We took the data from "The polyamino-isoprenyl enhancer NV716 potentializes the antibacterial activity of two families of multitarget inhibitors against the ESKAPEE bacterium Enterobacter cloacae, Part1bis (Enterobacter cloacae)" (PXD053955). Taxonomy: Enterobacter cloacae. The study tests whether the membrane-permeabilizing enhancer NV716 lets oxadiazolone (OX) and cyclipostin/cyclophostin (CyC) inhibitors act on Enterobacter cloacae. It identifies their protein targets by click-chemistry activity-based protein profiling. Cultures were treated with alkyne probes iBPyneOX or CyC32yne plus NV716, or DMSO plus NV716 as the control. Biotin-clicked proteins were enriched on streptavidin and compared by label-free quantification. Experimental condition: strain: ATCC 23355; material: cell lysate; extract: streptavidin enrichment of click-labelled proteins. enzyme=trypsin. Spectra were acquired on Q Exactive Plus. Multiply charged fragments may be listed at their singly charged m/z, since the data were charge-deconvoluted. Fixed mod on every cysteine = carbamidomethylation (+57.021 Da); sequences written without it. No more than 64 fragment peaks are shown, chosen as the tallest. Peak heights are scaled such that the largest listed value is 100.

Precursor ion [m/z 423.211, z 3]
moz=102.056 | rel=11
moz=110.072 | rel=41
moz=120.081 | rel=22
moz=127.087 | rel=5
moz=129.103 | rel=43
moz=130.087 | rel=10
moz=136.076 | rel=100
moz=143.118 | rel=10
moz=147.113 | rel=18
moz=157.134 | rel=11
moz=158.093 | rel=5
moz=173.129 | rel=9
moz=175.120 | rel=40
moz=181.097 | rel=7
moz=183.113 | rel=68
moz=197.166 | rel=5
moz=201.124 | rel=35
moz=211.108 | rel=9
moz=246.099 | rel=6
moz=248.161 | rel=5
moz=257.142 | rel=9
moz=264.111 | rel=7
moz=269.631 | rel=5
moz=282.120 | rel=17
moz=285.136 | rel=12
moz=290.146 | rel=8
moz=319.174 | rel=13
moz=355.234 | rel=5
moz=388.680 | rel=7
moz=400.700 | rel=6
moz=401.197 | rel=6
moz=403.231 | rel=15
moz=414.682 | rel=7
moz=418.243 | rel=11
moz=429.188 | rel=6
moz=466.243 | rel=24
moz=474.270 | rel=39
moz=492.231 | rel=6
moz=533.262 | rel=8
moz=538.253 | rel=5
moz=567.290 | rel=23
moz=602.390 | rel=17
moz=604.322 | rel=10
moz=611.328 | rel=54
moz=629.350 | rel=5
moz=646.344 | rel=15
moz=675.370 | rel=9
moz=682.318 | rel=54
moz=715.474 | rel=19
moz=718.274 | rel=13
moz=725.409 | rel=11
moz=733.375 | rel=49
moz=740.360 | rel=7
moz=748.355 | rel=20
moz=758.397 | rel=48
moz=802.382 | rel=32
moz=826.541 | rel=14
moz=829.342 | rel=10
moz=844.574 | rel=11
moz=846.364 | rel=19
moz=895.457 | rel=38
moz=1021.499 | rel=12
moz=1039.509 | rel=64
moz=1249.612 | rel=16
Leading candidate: EVGSHFHALDR [almost certain]
Modified residues: none
Molecular formula: C55H82N18O17
Monoisotopic mass: 1266.6105 Da
Share of listed intensity explained: 39%
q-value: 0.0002
Stretches of unproven order: E1-V2, G3-S4
Fragment matches:
102.056  a1
110.072  imm H
120.081  imm F
158.093  y1-NH3
175.120  y1
201.124  a2
211.108  b2-H2O
264.111  int. GSH-H2O
282.120  int. GSH
290.146  y2
388.680  b7-H2O²⁺
403.231  y3
429.188  int. GSHF
474.270  y4
538.253  b10-H2O²⁺
611.328  y5
758.397  y6
895.457  y7
1021.499  y9-H2O
1039.509  y9